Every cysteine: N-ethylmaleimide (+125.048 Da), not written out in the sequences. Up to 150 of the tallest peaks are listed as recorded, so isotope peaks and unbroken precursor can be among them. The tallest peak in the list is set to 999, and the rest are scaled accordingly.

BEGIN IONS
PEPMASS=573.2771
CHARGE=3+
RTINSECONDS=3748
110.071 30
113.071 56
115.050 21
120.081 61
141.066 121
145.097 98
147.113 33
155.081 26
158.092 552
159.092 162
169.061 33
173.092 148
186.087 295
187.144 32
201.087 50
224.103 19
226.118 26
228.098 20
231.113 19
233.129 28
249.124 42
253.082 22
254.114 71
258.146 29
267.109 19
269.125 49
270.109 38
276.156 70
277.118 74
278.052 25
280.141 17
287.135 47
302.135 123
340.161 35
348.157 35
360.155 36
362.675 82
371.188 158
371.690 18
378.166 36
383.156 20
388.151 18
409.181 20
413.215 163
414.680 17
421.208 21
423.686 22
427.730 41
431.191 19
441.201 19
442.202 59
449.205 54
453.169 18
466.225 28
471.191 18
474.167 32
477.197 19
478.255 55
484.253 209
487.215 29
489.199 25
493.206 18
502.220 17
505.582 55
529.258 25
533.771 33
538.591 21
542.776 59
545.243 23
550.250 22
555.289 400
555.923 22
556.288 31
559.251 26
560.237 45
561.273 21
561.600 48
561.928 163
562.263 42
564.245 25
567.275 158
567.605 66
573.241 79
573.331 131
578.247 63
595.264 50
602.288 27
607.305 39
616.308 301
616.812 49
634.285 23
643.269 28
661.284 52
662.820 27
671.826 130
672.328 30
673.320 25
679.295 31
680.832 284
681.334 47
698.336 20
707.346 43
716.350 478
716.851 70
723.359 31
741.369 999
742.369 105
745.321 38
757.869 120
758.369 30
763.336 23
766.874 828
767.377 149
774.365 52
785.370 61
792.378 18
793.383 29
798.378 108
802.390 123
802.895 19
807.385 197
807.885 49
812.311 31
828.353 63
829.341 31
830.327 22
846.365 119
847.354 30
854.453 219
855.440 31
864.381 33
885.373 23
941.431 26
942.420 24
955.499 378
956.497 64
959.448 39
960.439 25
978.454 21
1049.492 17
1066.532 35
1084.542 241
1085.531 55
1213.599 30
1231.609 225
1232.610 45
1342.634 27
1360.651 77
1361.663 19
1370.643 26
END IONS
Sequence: NATAEFETIWAAHEK [99%]
Chemical formula: C77H112N20O25; Theoretical neutral mass: 1716.8107 Da; Bond coverage: 14 of 14; Neutral mass: 1716.809 Da; Order taken from the database: none
Interpreted peaks: 110.07 imm H, 120.08 imm F, 145.10 int. AT-CO, 147.11 y1, 155.08 int. AT-H2O, 158.09 a2, 159.09 imm W, 169.06 b2-NH3, 173.09 int. AT, 186.09 b2, 201.09 int. AE, 249.12 int. EF-CO, 258.15 y2-H2O, 267.11 int. HE, 269.13 b3-H2O, 270.11 b3-NH3, 276.16 y2, 277.12 int. EF, 280.14 int. AAH, 287.14 b3, 302.14 int. TAE, 340.16 b4-H2O, 348.16 int. AEF, 360.16 int. FET-H2O, 362.68 y6-NH3²⁺, 371.19 y6²⁺, 371.69 y6²⁺ iso1, 378.17 int. FET, 409.18 int. AAHE, 413.22 y3, 427.73 y7²⁺, 449.21 int. TAEF, 477.20 int. AEFE, 478.26 y8²⁺, 484.25 y4, 487.22 b5, 533.77 y9-H2O²⁺, 542.78 y9²⁺, 555.29 y5, 556.29 y5 iso1, 567.28 prec-H2O³⁺, 567.61 prec-H2O³⁺ iso1, 607.31 y10-H2O²⁺, 616.31 y10²⁺, 616.81 y10²⁺ iso1, 634.29 b6, 671.83 y11-H2O²⁺, 672.33 y11-H2O²⁺ iso1, 680.83 y11²⁺, 681.33 y11²⁺ iso1, 707.35 y12-H2O²⁺, 716.35 y12²⁺, 716.85 y12²⁺ iso1, 723.36 y6-H2O, 741.37 y6, 742.37 y6 iso1, 745.32 b7-H2O, 757.87 y13-H2O²⁺, 758.37 y13-H2O²⁺ iso1, 766.87 y13²⁺, 767.38 y13²⁺ iso1, 793.38 y14-H2O²⁺, 802.39 y14²⁺, 802.90 y14²⁺ iso1, 846.37 b8-H2O, 847.35 b8-NH3, 854.45 y7, 864.38 b8, 955.50 y8, 956.50 y8 iso1, 959.45 b9-H2O, 960.44 b9-NH3, 1066.53 y9-H2O, 1084.54 y9, 1213.60 y10-H2O, 1231.61 y10, 1232.61 y10 iso1, 1342.63 y11-H2O, 1360.65 y11, 1361.66 y11 iso1

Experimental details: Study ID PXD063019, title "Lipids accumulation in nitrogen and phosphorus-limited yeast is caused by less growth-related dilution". The study's record names Yarrowia lipolytica and Rhodotorula toruloides. Sample conditions: strain: IFO0880; material: cells; method: label-free data-dependent acquisition, Orbitrap Fusion Lumos. The protease here was trypsin. These are HCD spectra.